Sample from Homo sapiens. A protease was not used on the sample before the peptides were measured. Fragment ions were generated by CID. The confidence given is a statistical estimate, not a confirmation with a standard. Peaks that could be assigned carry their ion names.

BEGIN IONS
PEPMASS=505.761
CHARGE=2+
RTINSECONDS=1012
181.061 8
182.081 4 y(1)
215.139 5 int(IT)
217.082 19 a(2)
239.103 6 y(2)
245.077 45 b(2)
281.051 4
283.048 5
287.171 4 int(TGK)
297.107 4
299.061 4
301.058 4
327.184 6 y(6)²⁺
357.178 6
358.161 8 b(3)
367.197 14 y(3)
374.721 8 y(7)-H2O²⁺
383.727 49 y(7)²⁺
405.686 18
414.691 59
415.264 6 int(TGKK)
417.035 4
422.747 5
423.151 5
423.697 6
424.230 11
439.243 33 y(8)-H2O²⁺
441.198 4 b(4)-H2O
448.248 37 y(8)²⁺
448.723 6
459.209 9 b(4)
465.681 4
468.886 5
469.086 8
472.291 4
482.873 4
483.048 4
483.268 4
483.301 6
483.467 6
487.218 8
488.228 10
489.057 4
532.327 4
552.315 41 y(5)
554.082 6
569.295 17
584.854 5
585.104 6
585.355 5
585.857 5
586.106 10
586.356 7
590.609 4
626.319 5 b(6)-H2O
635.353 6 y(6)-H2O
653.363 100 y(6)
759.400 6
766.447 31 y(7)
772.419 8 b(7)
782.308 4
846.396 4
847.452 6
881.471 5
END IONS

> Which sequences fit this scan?
DEITGKKGY
Est. probability: 0.99
Also possible: none found